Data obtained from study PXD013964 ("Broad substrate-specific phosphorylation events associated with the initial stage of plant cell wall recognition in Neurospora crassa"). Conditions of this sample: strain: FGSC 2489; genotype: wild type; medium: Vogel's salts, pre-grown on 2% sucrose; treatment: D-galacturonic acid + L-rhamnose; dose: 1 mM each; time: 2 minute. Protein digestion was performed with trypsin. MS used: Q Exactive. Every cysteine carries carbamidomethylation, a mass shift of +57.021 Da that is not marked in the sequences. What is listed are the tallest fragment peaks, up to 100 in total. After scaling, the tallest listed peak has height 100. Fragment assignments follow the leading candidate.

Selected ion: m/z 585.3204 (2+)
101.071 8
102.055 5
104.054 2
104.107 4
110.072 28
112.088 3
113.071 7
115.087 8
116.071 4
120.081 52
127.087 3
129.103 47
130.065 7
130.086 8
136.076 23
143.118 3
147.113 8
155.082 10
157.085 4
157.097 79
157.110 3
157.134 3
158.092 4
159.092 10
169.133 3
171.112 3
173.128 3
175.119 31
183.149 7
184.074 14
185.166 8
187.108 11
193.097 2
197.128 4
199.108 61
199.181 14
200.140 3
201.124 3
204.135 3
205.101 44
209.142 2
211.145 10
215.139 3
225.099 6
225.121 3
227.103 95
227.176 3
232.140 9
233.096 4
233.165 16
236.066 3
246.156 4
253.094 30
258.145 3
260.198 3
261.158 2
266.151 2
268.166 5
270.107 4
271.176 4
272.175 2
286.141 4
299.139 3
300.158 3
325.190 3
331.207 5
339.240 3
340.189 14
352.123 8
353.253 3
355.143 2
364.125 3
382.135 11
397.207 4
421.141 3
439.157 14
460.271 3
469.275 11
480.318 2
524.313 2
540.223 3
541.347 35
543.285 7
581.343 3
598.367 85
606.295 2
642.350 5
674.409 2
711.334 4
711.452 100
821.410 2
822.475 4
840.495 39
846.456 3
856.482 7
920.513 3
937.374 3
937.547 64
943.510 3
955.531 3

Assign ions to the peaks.
y1 +R at 175.119, y2 +G at 232.140, y3 +V at 331.207, y5 +PL at 541.347, y5²⁺ at 271.176, y6 +G at 598.367, y7 +L at 711.452, y8 +E at 840.495, y9 +P at 937.547, y9²⁺ at 469.275, b2 +TM at 233.096, y1-H2O at 157.110, y1-NH3 at 158.092, y5-NH3 at 524.313, y6-NH3 at 581.343, y8-H2O at 822.475, y9-NH3 at 920.513, y9-H2O²⁺ at 460.271, a2 at 205.101, int. LGP at 268.166, int. ELG at 300.158, int. PEL at 340.189, int. PELG at 397.207, imm E at 102.055, imm M at 104.054, imm R-NH3 at 112.088

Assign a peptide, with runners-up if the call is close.
1. TMPELGPLVGR	very strong, 99%

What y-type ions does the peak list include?
y1, y2, y3, y5, y6, y7, y8 and y9.

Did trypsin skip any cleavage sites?
No.

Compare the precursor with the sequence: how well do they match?
The m/z calculates to 585.3210, so the error is -1.0 ppm.

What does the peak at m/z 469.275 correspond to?
Ion: y9²⁺. m/z: 469.275. Corresponds to the last 9 residues (PELGPLVGR), charge 2+.